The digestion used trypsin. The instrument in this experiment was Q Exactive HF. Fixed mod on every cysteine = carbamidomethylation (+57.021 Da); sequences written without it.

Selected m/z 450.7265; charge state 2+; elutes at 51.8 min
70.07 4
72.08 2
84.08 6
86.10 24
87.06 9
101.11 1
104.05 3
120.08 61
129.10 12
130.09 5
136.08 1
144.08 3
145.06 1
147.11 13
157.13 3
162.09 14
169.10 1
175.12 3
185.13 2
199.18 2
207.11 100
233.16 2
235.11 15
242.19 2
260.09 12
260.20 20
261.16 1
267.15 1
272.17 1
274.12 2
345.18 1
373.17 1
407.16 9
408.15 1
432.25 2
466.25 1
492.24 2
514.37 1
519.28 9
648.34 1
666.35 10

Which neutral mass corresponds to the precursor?
The calculation (m/z − 1.00728) × 2 returns 899.438 Da.

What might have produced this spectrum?
SFFSGDLK, 0.98

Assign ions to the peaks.
| m/z | ion |
|---|---|
| 84.08 | imm K-NH3 |
| 86.10 | imm L/I |
| 101.11 | imm K |
| 120.08 | imm F |
| 129.10 | y1-H2O |
| 130.09 | y1-NH3 |
| 145.06 | internal SG |
| 147.11 | y1 |
| 207.11 | a2 |
| 235.11 | b2 |
| 242.19 | y2-H2O |
| 260.09 | internal SGD |
| 260.20 | y2 |
| 373.17 | internal SGDL |
| 407.16 | internal FSGD |
| 432.25 | y4 |
| 519.28 | y5 |
| 666.35 | y6 |

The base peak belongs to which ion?
The ion observed at m/z 207.11 is a2. It represents the first 2 residues (SF), charge 1+, minus CO.

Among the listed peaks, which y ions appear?
y1, y2, y4, y5 and y6.

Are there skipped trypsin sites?
No site was missed.

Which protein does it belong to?
Phenylalanine--tRNA ligase alpha subunit (pheS, A0A1I7MU67, Hyphomicrobium facile), residues 329 to 336.